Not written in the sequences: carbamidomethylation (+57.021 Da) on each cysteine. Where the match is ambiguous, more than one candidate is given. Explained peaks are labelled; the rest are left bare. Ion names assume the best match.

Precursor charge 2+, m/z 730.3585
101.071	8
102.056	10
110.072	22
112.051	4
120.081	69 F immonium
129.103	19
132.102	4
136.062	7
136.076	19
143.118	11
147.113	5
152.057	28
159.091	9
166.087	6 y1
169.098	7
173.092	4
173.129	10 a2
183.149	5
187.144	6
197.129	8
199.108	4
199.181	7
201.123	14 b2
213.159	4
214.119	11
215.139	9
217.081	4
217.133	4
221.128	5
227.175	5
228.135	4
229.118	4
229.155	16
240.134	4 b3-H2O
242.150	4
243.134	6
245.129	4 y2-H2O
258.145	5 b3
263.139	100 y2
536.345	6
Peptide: LSGVSVSSDAFFPF (low, 50%); alternatively another sequence or form (low, 50%)
Neutral mass: 1458.702 Da

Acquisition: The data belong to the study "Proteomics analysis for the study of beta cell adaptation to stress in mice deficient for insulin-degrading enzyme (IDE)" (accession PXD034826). Sample source (organism): Mus musculus. Recorded for this sample: strain: NOD; material: pancreatic islets. The proteins had been digested by trypsin. For these measurements the instrument was timsTOF. Processing: isotope clusters collapsed and converted to charge 1; other peaks left as measured.